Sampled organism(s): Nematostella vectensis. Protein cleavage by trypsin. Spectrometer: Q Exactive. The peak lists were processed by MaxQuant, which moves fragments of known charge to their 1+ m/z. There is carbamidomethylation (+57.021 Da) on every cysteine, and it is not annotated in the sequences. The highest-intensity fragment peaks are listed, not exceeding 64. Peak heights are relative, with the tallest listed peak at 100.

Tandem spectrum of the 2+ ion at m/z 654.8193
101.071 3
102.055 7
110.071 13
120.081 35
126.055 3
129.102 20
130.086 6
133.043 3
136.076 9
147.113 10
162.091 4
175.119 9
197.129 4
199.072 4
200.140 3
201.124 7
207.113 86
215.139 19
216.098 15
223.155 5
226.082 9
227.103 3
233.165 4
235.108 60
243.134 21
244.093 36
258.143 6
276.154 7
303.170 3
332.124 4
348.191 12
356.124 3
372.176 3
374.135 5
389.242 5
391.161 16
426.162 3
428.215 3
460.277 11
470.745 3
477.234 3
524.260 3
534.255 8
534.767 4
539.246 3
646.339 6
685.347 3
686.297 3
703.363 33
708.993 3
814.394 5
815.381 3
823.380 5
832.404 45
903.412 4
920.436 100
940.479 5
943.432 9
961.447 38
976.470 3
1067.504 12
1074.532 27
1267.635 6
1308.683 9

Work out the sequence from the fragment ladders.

Precursor neutral mass is 1307.624 Da (m/z 654.8193, charge state 2+).

The y-ion series, read from the C-terminus, with a start of 19.018 (water plus a proton):
y1 147.113: +128.095 = K
y2 276.154: +129.041 = E
y3 389.242: +113.088 = L/I
y4 460.277: +71.035 = A
y 646.339: +186.062 = a gap, perhaps W, or A + D, or E + G
y 703.363: +57.024 = G
y 832.404: +129.041 = E
y 961.447: +129.043 = E
y 1074.532: +113.085 = L/I
Gap from the last y ion to MH+: 234.10 = a gap, perhaps A + Y, or F + S, or H + P

b ions: N-terminus first, starting mass one proton (1.007):
b2 235.108: +234.101 = a gap, perhaps A + Y, or F + S, or H + P
b3 348.191: +113.083 = L/I
b4 477.234: +129.043 = E

Reading, N- to C-terminus: [234.101]LEEG[186.062]ALEK (unresolved stretches are given as masses). Any L could be I.

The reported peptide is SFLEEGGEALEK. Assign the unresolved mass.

- SF: calculated 234.100, observed 234.101
- GE: calculated 186.064, observed 186.062
Total: 1307.625 Da calculated, 1307.624 Da from the precursor.

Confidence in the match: high, 99%
Peak identities: imm E = 102.055; imm F = 120.081; y1-H2O = 129.102; y1-NH3 = 130.086; y1 = 147.113; a2 = 207.113; int. LE-CO = 215.139; int. EGG-H2O = 226.082; b2 = 235.108; int. LE = 243.134; int. EGG = 244.093; y2-H2O = 258.143; y2 = 276.154; b3 = 348.191; int. LEE = 372.176; y3 = 389.242; y4 = 460.277; b4 = 477.234; y6 = 646.339; y7-H2O = 685.347; y7 = 703.363; y8-H2O = 814.394; y8-NH3 = 815.381; y8 = 832.404; y9-H2O = 943.432; y9 = 961.447; y10 = 1074.532